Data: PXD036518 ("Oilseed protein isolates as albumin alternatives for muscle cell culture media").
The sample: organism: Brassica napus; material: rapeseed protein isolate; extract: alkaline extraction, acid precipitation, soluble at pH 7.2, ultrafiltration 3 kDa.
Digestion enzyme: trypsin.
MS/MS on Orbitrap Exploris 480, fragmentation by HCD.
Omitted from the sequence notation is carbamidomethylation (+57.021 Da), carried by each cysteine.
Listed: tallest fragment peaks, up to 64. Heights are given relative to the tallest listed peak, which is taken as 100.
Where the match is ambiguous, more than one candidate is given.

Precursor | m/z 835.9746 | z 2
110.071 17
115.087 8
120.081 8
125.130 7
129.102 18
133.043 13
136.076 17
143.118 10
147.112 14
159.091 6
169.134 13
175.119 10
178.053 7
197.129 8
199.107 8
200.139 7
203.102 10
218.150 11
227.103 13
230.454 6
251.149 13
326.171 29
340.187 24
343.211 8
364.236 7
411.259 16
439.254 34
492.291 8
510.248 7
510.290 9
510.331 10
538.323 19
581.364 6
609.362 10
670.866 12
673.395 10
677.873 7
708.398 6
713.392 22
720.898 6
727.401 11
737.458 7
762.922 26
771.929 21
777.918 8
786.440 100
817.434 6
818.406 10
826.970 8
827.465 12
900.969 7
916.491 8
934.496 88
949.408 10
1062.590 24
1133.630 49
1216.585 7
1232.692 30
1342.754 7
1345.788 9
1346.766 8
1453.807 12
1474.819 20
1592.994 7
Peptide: VPELVAKPELQNIAK, carrying a sodium ion in place of a proton (+21.982 Da) at an undetermined site - 0.90
Peak annotations: y1 +K = 147.112; y2 +A = 218.150; y8 = 934.496; y9 +K = 1062.590; y10 +A = 1133.630; y11 +V = 1232.692; y12 +L = 1345.788; y12(2+) = 673.395; y13 +E = 1474.819; y14(2+) +P = 786.440; b2 +VP = 197.129; b3 +E = 326.171; b4 +L = 439.254; b5 +V = 538.323; b6 +A = 609.362; b7 +K = 737.458; b12(2+) = 670.866; b13 +I = 1453.807; b13(2+) = 727.401; b14(2+) +A = 762.922; y1-H2O = 129.102; y2-H2O = 200.139; y8-H2O = 916.491; y14-NH3(2+) = 777.918; a2 = 169.134; a4 = 411.259; a5 = 510.331; a6 = 581.364; p-H2O(2+) = 826.970; p-NH3(2+) = 827.465; int PE-CO = 199.107; int PE = 227.103; int PEL = 340.187; int PELVA = 510.290